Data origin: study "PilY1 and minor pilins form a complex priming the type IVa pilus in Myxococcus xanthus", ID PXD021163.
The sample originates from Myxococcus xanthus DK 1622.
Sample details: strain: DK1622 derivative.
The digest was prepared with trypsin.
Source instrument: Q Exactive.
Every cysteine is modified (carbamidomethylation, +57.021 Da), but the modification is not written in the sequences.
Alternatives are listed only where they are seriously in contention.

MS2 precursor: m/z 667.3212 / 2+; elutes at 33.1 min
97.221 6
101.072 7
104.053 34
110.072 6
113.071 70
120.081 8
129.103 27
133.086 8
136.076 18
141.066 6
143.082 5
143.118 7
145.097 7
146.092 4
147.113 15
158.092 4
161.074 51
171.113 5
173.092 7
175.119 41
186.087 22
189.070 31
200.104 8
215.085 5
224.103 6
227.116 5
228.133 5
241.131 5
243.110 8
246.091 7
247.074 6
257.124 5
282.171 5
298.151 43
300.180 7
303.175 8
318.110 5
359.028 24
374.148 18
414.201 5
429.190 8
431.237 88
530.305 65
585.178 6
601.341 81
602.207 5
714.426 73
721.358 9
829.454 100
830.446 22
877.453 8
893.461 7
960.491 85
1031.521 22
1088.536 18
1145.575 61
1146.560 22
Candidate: GMGGAMDLAVGAQR
Est. probability: 99%
PTMs: none; Molecular formula: C53H92N18O18S2; Calculated monoisotopic mass: 1332.6278 Da; Precursor mass error: +0.0 ppm; Intensity explained: 68%; Bond coverage: 11 of 13; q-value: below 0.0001; Protein match: 3-oxoacid CoA-transferase family, subunit B (MXAN_3789, Q1D5V2); Residues: 125-138; Species: Myxococcus xanthus
Fragment ions:
101.072: imm Q
104.053: imm M
143.118: int(AV-CO)
158.092: y1-NH3
161.074: a2
171.113: int(AV)
175.119: y1
186.087: int(GGA)
189.070: b2
200.104: int(AQ)
228.133: int(AVG)
246.091: b3
247.074: int(MD)
257.124: int(GAQ)
303.175: y2
318.110: int(AMD)
374.148: b5
431.237: y4
530.305: y5
601.341: y6
602.207: b7-H2O
714.426: y7
829.454: y8
960.491: y9
1031.521: y10
1145.575: y12